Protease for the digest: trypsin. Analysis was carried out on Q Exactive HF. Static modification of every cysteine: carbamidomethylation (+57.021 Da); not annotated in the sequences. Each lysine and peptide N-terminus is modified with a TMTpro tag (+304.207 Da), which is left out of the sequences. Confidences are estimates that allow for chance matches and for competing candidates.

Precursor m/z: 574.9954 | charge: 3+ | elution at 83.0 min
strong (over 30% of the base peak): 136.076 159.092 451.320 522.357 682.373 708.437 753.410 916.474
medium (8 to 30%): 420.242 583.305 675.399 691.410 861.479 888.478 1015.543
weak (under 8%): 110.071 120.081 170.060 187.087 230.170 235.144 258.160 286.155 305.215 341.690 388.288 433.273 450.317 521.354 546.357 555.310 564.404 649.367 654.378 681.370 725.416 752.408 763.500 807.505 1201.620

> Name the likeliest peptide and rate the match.
DYVAYVWAK
Assignment confidence: near certain, 99%

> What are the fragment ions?
m/z 136.076: imm. Y
m/z 159.092: imm. W
m/z 258.160: int(VW-CO)
m/z 286.155: int(VW)
m/z 305.215: cleaved tag
m/z 420.242: b1
m/z 451.320: y1
m/z 522.357: y2
m/z 555.310: a2
m/z 583.305: b2
m/z 654.378: a3
m/z 682.373: b3
m/z 691.410: y3-NH3
m/z 708.437: y3
m/z 725.416: a4
m/z 753.410: b4
m/z 807.505: y4
m/z 888.478: a5
m/z 916.474: b5
m/z 1015.543: b6
m/z 1201.620: b7

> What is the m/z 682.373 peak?
The peak at m/z 682.373 is the ion b3, which here means the first 3 residues (DYV), charge 1+.

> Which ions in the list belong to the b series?
b1, b2, b3, b4, b5, b6 and b7.

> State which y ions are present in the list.
y1, y2, y3 and y4.